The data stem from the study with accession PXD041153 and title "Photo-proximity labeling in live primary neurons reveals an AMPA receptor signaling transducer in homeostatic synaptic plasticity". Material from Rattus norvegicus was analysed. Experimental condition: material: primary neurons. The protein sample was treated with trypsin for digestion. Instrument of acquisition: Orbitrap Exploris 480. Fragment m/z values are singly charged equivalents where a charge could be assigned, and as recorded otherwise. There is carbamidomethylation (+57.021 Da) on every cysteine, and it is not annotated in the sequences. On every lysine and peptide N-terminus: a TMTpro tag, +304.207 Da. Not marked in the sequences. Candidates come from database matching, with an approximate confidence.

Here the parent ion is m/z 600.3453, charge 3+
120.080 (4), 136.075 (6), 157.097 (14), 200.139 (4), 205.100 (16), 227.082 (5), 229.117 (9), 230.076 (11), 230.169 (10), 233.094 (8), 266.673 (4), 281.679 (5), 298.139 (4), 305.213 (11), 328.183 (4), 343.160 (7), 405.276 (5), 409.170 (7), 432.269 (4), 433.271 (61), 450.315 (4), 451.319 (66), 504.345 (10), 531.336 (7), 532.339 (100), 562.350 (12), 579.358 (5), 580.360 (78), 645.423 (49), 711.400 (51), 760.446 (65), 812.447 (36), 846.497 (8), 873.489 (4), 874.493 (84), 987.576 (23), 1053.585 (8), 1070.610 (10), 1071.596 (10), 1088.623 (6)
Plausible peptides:
1. QVLDNLTMEK (almost certain)
Mods: only the fixed ones | Mass error: -0.8 ppm | Cleavages seen: 9 of 9 | Species: Homo sapiens
Ions assigned: int. TM-CO 205.100 | int. LD 229.117 | int. DN 230.076 | int. TM 233.094 | y2-H2O^2 281.679 | intact tag 305.213 | int. VLD 328.183 | int. LDN 343.160 | a1 405.276 | b1 433.271 | y1 451.319 | a2 504.345 | b2 532.339 | y2-H2O 562.350 | y2 580.360 | b3 645.423 | y3 711.400 | b4 760.446 | y4 812.447 | a5 846.497 | b5 874.493 | b6 987.576 | b7-H2O 1070.610 | b7-NH3 1071.596 | b7 1088.623